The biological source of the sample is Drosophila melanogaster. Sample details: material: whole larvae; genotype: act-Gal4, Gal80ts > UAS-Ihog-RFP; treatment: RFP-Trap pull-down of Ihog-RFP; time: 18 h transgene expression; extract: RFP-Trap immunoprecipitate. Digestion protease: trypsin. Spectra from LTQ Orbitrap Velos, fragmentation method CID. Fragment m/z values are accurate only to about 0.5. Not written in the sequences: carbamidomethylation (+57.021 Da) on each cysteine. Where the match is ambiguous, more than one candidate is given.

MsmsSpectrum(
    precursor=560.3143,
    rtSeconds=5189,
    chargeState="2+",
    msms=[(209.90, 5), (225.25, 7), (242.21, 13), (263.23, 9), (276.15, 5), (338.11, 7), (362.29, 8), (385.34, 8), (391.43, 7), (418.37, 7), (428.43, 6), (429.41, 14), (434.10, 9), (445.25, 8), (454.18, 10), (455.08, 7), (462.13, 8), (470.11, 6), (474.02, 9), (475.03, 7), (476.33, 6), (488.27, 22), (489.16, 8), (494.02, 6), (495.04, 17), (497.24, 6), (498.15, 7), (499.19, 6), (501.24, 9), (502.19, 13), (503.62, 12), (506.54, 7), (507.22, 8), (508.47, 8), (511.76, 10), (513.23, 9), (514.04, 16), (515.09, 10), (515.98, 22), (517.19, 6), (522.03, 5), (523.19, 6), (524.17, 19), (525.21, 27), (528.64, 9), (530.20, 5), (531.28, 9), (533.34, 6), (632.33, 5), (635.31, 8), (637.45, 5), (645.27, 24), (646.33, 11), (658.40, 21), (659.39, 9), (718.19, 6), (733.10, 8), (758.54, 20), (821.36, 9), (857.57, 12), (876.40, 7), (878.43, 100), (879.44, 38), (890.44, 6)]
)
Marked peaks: 225.25 [b2-NH3], 242.21 [b2], 391.43 [y3], 434.10 [a4], 445.25 [b4-NH3], 462.13 [b4], 488.27 [y4], 489.16 [y4 M+1], 501.24 [b5-H2O], 502.19 [b5-NH3], 632.33 [b6], 658.40 [y6], 659.39 [y6 M+1], 821.36 [y7], 876.40 [b8], 878.43 [y8], 879.44 [y8 M+1]
Match: IQGYGLPFPK
Match confidence: confident, 99%
Mods: none; Molecular formula: C55H82N12O13; Theoretical neutral mass: 1118.6124 Da; Bonds covered: 6 of 9; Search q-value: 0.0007; Order not fixed by the main ion series: I1-Q2, G5-L6, P9-K10